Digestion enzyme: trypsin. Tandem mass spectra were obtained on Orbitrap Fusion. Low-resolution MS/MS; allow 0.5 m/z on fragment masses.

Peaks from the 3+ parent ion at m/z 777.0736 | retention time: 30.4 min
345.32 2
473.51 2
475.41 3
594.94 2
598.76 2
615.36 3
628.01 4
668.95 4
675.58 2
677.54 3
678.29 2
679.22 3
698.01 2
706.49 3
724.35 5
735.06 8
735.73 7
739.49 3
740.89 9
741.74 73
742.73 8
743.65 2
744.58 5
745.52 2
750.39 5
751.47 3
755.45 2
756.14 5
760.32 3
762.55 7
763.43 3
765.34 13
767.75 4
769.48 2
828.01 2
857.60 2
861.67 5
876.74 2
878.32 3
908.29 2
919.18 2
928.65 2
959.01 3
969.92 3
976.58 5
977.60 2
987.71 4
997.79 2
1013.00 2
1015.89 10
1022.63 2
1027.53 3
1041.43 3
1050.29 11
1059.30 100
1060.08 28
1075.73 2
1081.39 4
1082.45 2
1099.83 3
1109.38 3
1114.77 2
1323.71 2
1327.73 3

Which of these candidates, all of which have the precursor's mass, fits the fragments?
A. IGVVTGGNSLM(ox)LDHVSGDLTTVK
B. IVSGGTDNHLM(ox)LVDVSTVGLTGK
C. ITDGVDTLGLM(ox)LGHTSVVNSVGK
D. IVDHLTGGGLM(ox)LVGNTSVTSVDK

Choice B (IVSGGTDNHLM(ox)LVDVSTVGLTGK). Matched b and y ions per candidate: 3 for A, 17 for B, 1 for C and 6 for D.

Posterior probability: 0.99
Ion assignments: 475.41 y5, 628.01 b12²⁺, 675.58 y7, 735.06 b14²⁺, 762.55 y8, 763.43 y8 isotope, 861.67 y9, 908.29 y17²⁺, 1015.89 y20²⁺, 1050.29 y21-H2O²⁺, 1059.30 y21²⁺, 1075.73 y11